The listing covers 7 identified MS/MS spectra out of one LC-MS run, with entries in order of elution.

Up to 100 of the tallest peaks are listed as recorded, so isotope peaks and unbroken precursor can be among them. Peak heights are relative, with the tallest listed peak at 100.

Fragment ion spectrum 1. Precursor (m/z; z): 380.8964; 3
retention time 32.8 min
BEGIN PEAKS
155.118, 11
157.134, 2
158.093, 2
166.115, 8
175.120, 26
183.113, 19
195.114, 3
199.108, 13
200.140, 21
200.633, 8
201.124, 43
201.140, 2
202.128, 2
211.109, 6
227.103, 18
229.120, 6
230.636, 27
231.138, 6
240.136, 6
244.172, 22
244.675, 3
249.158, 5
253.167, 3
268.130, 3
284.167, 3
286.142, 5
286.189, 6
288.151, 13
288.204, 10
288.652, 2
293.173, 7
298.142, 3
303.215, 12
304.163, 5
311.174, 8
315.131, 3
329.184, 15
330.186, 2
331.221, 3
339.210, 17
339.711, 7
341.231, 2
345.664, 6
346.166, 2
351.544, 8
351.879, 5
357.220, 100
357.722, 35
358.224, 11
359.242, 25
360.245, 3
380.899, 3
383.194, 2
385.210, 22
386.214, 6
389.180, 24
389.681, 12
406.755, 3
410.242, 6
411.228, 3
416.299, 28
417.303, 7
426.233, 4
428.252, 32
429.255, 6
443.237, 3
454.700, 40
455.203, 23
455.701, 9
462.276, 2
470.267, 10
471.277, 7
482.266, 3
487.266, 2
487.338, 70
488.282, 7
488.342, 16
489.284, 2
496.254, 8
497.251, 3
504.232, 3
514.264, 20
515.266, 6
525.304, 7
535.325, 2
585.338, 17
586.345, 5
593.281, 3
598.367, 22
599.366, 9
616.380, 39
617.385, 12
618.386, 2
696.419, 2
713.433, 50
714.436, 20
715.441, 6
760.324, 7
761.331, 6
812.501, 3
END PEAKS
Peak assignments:
mz,ion
303.215,y2 +RK
416.299,y3 +I
487.338,y4 +A
244.172,y4^2
616.380,y5 +E
713.433,y6 +P
357.220,y6^2
812.501,y7 +V
406.755,y7^2
471.277,y8^2 +E
535.325,y9^2 +K
200.140,b2 +AK
329.184,b3 +E
428.252,b4 +V
525.304,b5 +P
286.189,y2-NH3
598.367,y5-H2O
462.276,y8-H2O^2
183.113,b2-NH3
311.174,b3-H2O
410.242,b4-H2O
411.228,b4-NH3
380.899,precursor^3
199.108,internal PE-CO
201.124,internal EV-CO
211.109,internal EV-H2O
227.103,internal PE
229.120,internal EV
298.142,internal PEA
341.231,internal AIR
202.128,internal EV-CO 13C
244.675,y4^2 13C
330.186,b3 13C
357.722,y6^2 13C
358.224,y6^2 13C2
417.303,y3 13C
429.255,b4 13C
488.342,y4 13C
599.366,y5-H2O 13C
617.385,y5 13C
618.386,y5 13C2
714.436,y6 13C
715.441,y6 13C2
First choice: AKEVPEAIRK (confident)
Precursor error: +1.0 ppm
Species: Ruegeria pomeroyi
Residues whose order the peaks leave open: R9-K10

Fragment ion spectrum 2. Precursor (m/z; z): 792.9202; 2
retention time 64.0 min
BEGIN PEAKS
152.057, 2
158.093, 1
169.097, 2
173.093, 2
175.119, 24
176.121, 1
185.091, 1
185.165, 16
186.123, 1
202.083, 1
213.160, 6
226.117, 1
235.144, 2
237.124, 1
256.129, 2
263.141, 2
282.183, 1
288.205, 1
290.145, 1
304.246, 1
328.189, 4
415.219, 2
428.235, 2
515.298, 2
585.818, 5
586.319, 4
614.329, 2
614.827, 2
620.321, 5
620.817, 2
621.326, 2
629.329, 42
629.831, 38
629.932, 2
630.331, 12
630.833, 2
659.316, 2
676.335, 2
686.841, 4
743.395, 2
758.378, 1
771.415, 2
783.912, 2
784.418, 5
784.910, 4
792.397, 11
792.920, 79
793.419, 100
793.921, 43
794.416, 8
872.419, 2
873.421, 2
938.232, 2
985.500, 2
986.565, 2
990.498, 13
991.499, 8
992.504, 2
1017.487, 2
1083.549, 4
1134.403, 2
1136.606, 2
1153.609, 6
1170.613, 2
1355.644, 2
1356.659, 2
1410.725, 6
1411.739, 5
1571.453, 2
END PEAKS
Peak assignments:
mz,ion
175.119,y1 +R
290.145,y2 +D
676.335,y5 +TER
1170.613,y10
585.818,y10^2
629.329,y11^2 +S
686.841,y12^2 +D
743.395,y13^2 +I
213.160,b2 +VI
328.189,b3 +D
415.219,b4 +S
1410.725,b13
158.093,y1-NH3
428.235,y3-H2O
659.316,y5-NH3
758.378,y6-NH3
872.419,y7-NH3
985.500,y8-NH3
1153.609,y10-NH3
620.321,y11-H2O^2
1355.644,y12-NH3
185.165,a2
783.912,precursor-H2O^2
784.418,precursor-NH3^2
792.920,precursor^2
169.097,internal PA
185.091,internal SP
256.129,internal SPA
282.183,internal PAL
176.121,y1 13C
586.319,y10^2 13C
620.817,y11-H2O^2 13C
629.831,y11^2 13C
630.331,y11^2 13C2
630.833,y11^2 13C3
793.419,precursor^2 13C
793.921,precursor^2 13C2
794.416,precursor^2 13C3
873.421,y7-NH3 13C
1356.659,y12-NH3 13C
1411.739,b13 13C
First choice: VIDSPALNVTERDR (confident)
Precursor error: -0.6 ppm
Species: Ruegeria pomeroyi
Residues whose order the peaks leave open: P5-V9, T10-R12

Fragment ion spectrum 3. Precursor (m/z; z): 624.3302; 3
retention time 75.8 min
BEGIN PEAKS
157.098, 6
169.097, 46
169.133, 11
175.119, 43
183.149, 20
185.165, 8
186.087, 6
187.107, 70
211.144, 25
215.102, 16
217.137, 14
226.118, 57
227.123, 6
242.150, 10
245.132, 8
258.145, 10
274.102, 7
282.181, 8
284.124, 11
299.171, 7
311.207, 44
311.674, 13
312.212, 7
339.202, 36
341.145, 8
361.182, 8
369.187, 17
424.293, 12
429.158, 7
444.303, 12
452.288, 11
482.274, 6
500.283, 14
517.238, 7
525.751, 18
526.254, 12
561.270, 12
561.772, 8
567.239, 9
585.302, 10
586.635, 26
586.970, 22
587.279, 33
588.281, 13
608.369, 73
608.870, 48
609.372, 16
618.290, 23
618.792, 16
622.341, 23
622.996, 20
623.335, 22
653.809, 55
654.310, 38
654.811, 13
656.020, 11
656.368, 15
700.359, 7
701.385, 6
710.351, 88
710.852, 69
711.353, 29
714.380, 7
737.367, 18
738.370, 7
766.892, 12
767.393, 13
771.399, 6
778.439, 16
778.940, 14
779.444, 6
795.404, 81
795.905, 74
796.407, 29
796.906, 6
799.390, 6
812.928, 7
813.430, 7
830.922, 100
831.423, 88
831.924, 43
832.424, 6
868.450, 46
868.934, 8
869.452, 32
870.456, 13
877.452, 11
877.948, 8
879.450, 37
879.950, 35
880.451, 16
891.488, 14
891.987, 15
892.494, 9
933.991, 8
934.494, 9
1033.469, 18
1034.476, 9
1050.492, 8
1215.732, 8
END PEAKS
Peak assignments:
mz,ion
175.119,y1 +R
622.341,y4 +QYR
311.674,y4^2
737.367,y5 +D
369.187,y5^2
1050.492,y8 +PTD
525.751,y8^2
561.270,y9^2 +A
618.290,y10^2 +N
653.809,y11^2 +A
710.351,y12^2 +L
766.892,y13^2 +I
795.404,y14^2 +G
830.922,y15^2 +A
879.450,y16^2 +P
586.635,y16^3
211.144,b2 +IP
282.181,b3 +A
339.202,b4 +G
452.288,b5 +I
1033.469,y8-NH3
517.238,y8-NH3^2
183.149,a2
311.207,a4
424.293,a5
169.097,internal PA
186.087,internal AN
226.118,internal PAG
242.150,internal AGI
299.171,internal LAN
429.158,internal PTDD
227.123,internal PAG 13C
312.212,a4 13C
526.254,y8^2 13C
561.772,y9^2 13C
586.970,y16^3 13C
618.792,y10^2 13C
654.310,y11^2 13C
654.811,y11^2 13C2
710.852,y12^2 13C
711.353,y12^2 13C2
738.370,y5 13C
767.393,y13^2 13C
795.905,y14^2 13C
796.407,y14^2 13C2
796.906,y14^2 13C3
831.423,y15^2 13C
831.924,y15^2 13C2
832.424,y15^2 13C3
879.950,y16^2 13C
880.451,y16^2 13C2
1034.476,y8-NH3 13C
First choice: IPAGILANAPTDDQYRR (confident)
Precursor error: -0.5 ppm
Species: Ruegeria pomeroyi
Residues whose order the peaks leave open: P10-D12, Q14-R16
Probable second peptide in the scan: IMLNQTNPSPALPEGER, 3+, precursor 622.98. Ions: b2 245.132, y3 361.182, y5 587.279, y6 700.359, y7 771.399, y8 868.450

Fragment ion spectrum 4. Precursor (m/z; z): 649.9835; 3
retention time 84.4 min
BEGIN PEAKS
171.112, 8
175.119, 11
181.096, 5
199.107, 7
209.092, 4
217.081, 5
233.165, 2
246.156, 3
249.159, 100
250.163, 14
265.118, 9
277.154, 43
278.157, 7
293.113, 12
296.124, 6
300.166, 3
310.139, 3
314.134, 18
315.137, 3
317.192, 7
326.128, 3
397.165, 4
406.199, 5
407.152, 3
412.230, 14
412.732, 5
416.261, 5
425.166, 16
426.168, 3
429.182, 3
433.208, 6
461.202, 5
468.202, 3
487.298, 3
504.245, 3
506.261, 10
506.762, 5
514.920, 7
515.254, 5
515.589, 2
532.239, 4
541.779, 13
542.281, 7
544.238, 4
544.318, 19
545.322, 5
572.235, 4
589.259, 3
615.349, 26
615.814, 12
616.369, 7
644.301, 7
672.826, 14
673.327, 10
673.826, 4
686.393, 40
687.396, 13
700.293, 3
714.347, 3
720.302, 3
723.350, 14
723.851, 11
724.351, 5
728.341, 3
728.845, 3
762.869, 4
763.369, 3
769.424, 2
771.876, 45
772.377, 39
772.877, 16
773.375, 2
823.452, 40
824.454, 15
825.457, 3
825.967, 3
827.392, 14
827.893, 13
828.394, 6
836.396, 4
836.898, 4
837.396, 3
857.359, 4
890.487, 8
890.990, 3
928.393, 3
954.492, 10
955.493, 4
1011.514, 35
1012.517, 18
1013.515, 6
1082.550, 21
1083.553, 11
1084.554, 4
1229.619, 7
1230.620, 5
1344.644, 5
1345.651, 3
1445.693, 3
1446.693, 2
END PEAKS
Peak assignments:
mz,ion
175.119,y1 +R
246.156,y2 +A
317.192,y3 +A
416.261,y4 +V
487.298,y5 +A
544.318,y6 +G
686.393,y8 +AA
823.452,y9 +H
412.230,y9^2
954.492,y10 +M
1011.514,y11 +G
506.261,y11^2
1082.550,y12 +A
541.779,y12^2
1229.619,y13 +F
1344.644,y14 +D
672.826,y14^2
1445.693,y15 +T
723.350,y15^2
771.876,y16^2 +P
514.920,y16^3
836.396,y17^2 +E
277.154,b2 +IY
406.199,b3 +E
300.166,y3-NH3
714.347,y15-H2O^2
762.869,y16-H2O^2
827.392,y17-H2O^2
249.159,a2
644.301,precursor-NH3^3
171.112,internal AV
181.096,internal PT-H2O
199.107,internal PT
217.081,internal TD
265.118,internal YE-CO
293.113,internal YE
296.124,internal PTD-H2O
314.134,internal PTD
326.128,internal GMH
397.165,internal AGMH
461.202,internal PTDF
532.239,internal PTDFA
589.259,internal PTDFAG
250.163,a2 13C
278.157,b2 13C
315.137,internal PTD 13C
412.732,y9^2 13C
506.762,y11^2 13C
515.254,y16^3 13C
515.589,y16^3 13C2
542.281,y12^2 13C
545.322,y6 13C
673.327,y14^2 13C
673.826,y14^2 13C2
687.396,y8 13C
723.851,y15^2 13C
724.351,y15^2 13C2
763.369,y16-H2O^2 13C
772.377,y16^2 13C
772.877,y16^2 13C2
773.375,y16^2 13C3
824.454,y9 13C
825.457,y9 13C2
827.893,y17-H2O^2 13C
828.394,y17-H2O^2 13C2
836.898,y17^2 13C
837.396,y17^2 13C2
955.493,y10 13C
1012.517,y11 13C
1013.515,y11 13C2
1083.553,y12 13C
1084.554,y12 13C2
1230.620,y13 13C
1345.651,y14 13C
1446.693,y15 13C
First choice: IYEPTDFAGMHAAGAVAAR (confident)
Precursor error: -1.1 ppm
Species: Ruegeria pomeroyi
Residues whose order the peaks leave open: I1-Y2

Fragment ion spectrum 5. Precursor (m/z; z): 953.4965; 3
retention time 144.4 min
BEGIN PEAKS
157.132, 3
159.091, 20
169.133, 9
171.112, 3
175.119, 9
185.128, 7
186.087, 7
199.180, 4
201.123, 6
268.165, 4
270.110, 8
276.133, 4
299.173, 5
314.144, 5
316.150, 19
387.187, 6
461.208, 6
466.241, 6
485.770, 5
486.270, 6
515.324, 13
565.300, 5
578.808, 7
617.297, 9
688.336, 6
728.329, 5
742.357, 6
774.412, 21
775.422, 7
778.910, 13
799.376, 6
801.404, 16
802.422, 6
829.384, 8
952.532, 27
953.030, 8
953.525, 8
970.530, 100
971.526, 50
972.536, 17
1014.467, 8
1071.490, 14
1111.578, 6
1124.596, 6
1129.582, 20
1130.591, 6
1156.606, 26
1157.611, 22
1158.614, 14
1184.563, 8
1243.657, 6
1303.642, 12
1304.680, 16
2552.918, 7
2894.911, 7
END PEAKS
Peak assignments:
mz,ion
175.119,y1 +R
515.324,y4 +LLN
774.412,y7 +GSD
970.530,y9 +PV
485.770,y9^2
1156.606,y10 +W
578.808,y10^2
268.165,b3 +IPG
617.297,b6 +DSF
801.404,b8 +IA
1129.582,b12
1111.578,b12-H2O
157.132,internal IA-CO
171.112,internal LG
185.128,internal IA
186.087,internal GQ
201.123,internal LS
270.110,internal PGD
276.133,internal QF
299.173,internal LGQ
314.144,internal GQQ
316.150,internal SDL
159.091,imm(W)
486.270,y9^2 13C
775.422,y7 13C
971.526,y9 13C
972.536,y9 13C2
1130.591,b12 13C
1157.611,y10 13C
1158.614,y10 13C2
First choice: IPGDSFIALSGALGQQFWPVGSDLLNR (probable)
Precursor error: -3.0 ppm
Species: Ruegeria pomeroyi
Residues whose order the peaks leave open: I1-G3, D4-F6, I7-A8, L9-A12, L13-F17, P19-V20, G21-D23, L24-N26
Probable second peptide in the scan: GDNRDAVAGSNMNEGGSYGIHYSYDLGGGASFEAGYR, 4+, precursor 954.42. Ions: y4 466.241, b7 728.329, y7 829.384, y10 1014.467, y11 1071.490, y12 1184.563

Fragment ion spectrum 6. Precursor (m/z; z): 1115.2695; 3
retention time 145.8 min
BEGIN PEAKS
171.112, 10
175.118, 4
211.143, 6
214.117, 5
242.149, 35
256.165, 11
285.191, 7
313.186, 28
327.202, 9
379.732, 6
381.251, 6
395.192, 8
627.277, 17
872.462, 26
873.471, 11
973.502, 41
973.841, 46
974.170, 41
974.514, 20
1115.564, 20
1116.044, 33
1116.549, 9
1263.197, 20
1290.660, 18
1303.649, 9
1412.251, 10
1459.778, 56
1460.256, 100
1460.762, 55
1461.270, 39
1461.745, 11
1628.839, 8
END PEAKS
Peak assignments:
mz,ion
175.118,y1 +R
379.732,y6^2
1628.839,y14
872.462,y15^2 +D
1459.778,y27^2
171.112,b2 +AV
242.149,b3 +A
313.186,b4 +A
285.191,a4
256.165,internal AAL
395.192,internal PPEA
First choice: AVAALPPEAPAAMILLADLPDLTESDLNTVRR (probable)
Precursor error: +0.3 ppm
Species: Ruegeria pomeroyi
Residues whose order the peaks leave open: A1-V2, P6-A17, L19-D26, L27-R31

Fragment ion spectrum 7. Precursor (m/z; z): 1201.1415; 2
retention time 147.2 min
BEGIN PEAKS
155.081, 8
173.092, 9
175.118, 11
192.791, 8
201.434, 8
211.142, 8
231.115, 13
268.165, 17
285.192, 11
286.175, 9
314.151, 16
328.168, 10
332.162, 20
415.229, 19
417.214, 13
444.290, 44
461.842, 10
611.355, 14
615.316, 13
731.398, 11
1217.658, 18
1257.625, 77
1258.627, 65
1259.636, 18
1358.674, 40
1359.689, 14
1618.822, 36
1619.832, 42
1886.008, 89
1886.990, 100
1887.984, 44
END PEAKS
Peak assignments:
mz,ion
175.118,y1 +R
1257.625,y11
1358.674,y12 +T
1618.822,y14 +FL
231.115,b2 +VM
332.162,b3 +T
314.151,b3-H2O
155.081,internal PG
211.142,internal LP
268.165,internal PGI
286.175,internal TIA
415.229,internal PGIF
417.214,internal MTIA
1258.627,y11 13C
1259.636,y11 13C2
1619.832,y14 13C
First choice: VMTIAPGIFLTPMLMGLPDEVR (probable)
Precursor error: +2.7 ppm
Species: Ruegeria pomeroyi
Residues whose order the peaks leave open: V1-M2, I4-I8, F9-L10, P12-V21

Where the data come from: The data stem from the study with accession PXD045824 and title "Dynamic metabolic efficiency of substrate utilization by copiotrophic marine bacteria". Organisms in this study: Alteromonas macleodii and Ruegeria pomeroyi DSS-3. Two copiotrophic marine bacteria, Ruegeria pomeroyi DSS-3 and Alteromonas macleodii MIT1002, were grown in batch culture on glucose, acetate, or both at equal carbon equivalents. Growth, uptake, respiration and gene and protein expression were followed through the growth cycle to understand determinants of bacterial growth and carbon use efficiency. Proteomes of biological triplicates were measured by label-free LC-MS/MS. Experimental condition: strain: DSS-3; material: cells; medium: acetate. Enzymatic digestion was performed using trypsin. The mass spectrometer was Orbitrap Fusion.